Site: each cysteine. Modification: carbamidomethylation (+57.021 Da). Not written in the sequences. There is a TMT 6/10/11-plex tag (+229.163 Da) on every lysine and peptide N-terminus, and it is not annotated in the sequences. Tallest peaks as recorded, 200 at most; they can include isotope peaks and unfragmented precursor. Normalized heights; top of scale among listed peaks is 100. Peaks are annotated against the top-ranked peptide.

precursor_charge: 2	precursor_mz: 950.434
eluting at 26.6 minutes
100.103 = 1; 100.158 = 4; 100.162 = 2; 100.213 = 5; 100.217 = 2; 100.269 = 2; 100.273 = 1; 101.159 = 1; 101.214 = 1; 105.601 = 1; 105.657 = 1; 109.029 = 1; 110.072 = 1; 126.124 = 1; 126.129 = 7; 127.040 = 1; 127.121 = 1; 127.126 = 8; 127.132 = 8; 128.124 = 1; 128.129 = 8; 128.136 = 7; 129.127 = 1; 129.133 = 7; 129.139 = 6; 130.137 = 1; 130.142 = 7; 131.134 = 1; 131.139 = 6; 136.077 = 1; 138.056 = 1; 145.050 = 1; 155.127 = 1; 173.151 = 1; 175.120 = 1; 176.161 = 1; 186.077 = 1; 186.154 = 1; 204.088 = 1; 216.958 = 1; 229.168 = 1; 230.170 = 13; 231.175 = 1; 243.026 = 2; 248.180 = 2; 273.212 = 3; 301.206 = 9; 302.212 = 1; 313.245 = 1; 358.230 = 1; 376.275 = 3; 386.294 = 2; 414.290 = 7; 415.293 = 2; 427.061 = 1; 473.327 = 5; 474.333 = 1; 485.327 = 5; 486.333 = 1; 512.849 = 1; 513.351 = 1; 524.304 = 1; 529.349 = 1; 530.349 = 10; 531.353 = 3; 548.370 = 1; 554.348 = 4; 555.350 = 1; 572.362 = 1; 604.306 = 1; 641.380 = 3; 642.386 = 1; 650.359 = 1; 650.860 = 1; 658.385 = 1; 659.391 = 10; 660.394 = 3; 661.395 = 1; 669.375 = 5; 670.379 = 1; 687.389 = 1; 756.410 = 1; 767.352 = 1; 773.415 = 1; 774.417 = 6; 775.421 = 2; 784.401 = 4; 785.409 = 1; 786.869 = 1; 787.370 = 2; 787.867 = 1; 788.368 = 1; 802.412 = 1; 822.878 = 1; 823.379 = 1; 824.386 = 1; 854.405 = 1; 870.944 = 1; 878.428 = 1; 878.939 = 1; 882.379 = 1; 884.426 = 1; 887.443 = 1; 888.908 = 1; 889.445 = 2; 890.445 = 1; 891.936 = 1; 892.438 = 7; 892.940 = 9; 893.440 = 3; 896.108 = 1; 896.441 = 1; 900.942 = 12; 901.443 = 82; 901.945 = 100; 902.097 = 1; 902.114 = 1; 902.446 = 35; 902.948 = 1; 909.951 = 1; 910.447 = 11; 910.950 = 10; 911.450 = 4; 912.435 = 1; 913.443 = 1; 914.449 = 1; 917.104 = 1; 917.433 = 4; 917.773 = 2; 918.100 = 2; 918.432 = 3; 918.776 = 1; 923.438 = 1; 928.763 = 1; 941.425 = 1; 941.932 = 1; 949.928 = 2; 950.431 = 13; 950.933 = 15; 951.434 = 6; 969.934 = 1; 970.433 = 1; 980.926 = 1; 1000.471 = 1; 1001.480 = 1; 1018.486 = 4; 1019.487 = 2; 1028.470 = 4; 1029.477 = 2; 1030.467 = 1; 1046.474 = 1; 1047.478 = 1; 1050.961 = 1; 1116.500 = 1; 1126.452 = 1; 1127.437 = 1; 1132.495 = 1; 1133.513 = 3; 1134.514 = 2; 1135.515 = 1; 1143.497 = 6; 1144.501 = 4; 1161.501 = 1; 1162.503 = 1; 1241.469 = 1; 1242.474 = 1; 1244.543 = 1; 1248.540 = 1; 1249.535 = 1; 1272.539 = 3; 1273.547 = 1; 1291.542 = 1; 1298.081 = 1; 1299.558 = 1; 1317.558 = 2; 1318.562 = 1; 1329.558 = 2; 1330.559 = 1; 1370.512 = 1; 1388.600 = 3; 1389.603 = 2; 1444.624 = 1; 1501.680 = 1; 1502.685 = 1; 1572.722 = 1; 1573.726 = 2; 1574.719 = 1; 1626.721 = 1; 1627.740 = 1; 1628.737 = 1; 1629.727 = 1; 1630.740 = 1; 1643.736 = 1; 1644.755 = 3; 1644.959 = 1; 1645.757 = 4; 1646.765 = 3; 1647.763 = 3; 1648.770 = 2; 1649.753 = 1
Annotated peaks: 376.28 [y1]; 473.33 [y2]; 530.35 [y3]; 659.39 [y4]; 774.42 [y5]; 889.45 [y6]; 1018.49 [y7]; 1133.51 [y8]; 1248.54 [y9]; 301.21 [b1]; 414.29 [b2]; 485.33 [b3]; 767.35 [b5]; 882.38 [b6]; 1126.45 [b8]; 1241.47 [b9]; 1370.51 [b10]; 641.38 [y4-H2O]; 756.41 [y5-H2O]; 1000.47 [y7-H2O]; 1317.56 [y10-H3PO4]; 1388.60 [y11-H3PO4]; 1501.68 [y12-H3PO4]; 554.35 [b4-H3PO4]; 669.38 [b5-H3PO4]; 784.40 [b6-H3PO4]; 913.44 [b7-H3PO4]; 1028.47 [b8-H3PO4]; 1143.50 [b9-H3PO4]; 1272.54 [b10-H3PO4]; 1329.56 [b11-H3PO4]; 273.21 [a1]; 386.29 [a2]; 901.44 [p-H3PO4++]; 941.43 [p-H2O++]; 950.43 [p++]; 230.17 [intact tag]; 126.12 [reporter ion]; 126.13 [reporter ion]; 127.12 [reporter ion]; 127.13 [reporter ion]; 127.13 [reporter ion]; 128.12 [reporter ion]; 128.13 [reporter ion]; 128.14 [reporter ion]; 129.13 [reporter ion]; 129.13 [reporter ion]; 129.14 [reporter ion]; 130.14 [reporter ion]; 130.14 [reporter ion]; 131.13 [reporter ion]; 131.14 [reporter ion]; 231.18 [intact tag isotope]; 302.21 [b1 isotope]; 415.29 [b2 isotope]; 474.33 [y2 isotope]; 486.33 [b3 isotope]; 531.35 [y3 isotope]; 555.35 [b4-H3PO4 isotope]; 642.39 [y4-H2O isotope]; 660.39 [y4 isotope]; 661.40 [y4 2nd isotope]; 670.38 [b5-H3PO4 isotope]; 775.42 [y5 isotope]; 785.41 [b6-H3PO4 isotope]; 890.45 [y6 isotope]; 901.95 [p-H3PO4++ isotope]; 902.45 [p-H3PO4++ 2nd isotope]; 902.95 [p-H3PO4++ 3rd isotope]; 914.45 [b7-H3PO4 isotope]; 941.93 [p-H2O++ isotope]; 950.93 [p++ isotope]; 951.43 [p++ 2nd isotope]; 1001.48 [y7-H2O isotope]; 1019.49 [y7 isotope]; 1029.48 [b8-H3PO4 isotope]; 1134.51 [y8 isotope]; 1135.52 [y8 2nd isotope]; 1144.50 [b9-H3PO4 isotope]; 1242.47 [b9 isotope]; 1249.54 [y9 isotope]; 1273.55 [b10-H3PO4 isotope]; 1318.56 [y10-H3PO4 isotope]; 1330.56 [b11-H3PO4 isotope]; 1389.60 [y11-H3PO4 isotope]; 1502.69 [y12-H3PO4 isotope]
Call: ALAS[Phospho]DDEDDEGPK
Certainty: near certain
Explained intensity: 74%
Bonds covered: 12 of 12
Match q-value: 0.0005
Protein: Protein IWS1 homolog isoform X1 (iws1, A0A8M1RRH3)
Measured neutral mass: 1898.853 Da
Residues whose order the peaks leave open: none

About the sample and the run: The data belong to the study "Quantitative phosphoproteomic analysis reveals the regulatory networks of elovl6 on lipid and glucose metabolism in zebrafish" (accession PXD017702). This one is from Danio rerio. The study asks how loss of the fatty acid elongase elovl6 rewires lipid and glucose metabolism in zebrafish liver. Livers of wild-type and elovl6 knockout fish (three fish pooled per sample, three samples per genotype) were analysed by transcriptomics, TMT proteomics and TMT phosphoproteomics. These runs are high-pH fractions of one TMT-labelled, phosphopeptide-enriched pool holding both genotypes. Conditions of this sample: material: liver; extract: IMAC phosphopeptide enrichment; tmt mix: wild type and elovl6 knockout livers. Digest: trypsin. Fragmentation: HCD; instrument: Q Exactive Plus.